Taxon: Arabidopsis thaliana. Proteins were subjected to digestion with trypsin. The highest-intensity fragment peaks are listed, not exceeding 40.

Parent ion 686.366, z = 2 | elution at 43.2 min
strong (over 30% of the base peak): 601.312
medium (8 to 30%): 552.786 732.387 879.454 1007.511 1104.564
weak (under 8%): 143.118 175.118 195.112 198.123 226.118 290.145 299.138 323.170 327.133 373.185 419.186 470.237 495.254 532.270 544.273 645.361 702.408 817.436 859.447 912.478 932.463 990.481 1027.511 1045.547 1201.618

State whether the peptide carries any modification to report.
Modifications to report: none.

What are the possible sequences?
GLPPQFSILEDR
Match confidence: near certain

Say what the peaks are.
143.118 a2, 175.118 y1, 195.112 PP internal, 198.123 PQ-CO internal, 226.118 PQ internal, 290.145 y2, 323.170 PPQ internal, 373.185 PQF internal, 419.186 y3, 470.237 PPQF internal, 495.254 y8-H2O^2+, 532.270 y4, 544.273 y9-NH3^2+, 552.786 y9^2+, 601.312 y10^2+, 732.387 y6, 879.454 y7, 990.481 y8-NH3, 1007.511 y8, 1104.564 y9, 1201.618 y10

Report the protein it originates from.
Protein FLX-like 1 (FLXL1, Q93V84), residues 62 to 73; the same sequence is also encoded elsewhere (other genes: 3).

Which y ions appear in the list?
y1, y2, y3, y4, y6, y7, y8, y9 and y10.

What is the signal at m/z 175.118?
The annotation at m/z 175.118 is y1, which stands for the last residue (R), charge 1+.